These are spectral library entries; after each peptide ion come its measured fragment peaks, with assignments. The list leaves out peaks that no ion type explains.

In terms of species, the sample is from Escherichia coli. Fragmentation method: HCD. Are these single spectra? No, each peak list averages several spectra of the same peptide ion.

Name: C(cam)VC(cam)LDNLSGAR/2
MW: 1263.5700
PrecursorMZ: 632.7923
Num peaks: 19
133.0431 232 a1
158.0925 32 y1-NH3
175.1193 186 y1
201.1233 45 int(LS)
232.1115 999 a2
246.1274 93 int(C(cam)L-CO)
260.1065 237 b2
274.1221 49 int(C(cam)L)
303.1774 58 y3
373.1833 33 y4-NH3
389.1487 37 int(C(cam)LD)
390.2092 125 y4
420.1370 135 b3
503.2973 54 y5
617.3374 257 y6
732.3638 293 y7
845.4475 233 y8
988.4596 61 y9-NH3
1005.4789 603 y9
Confidence in the match: near certain, 99%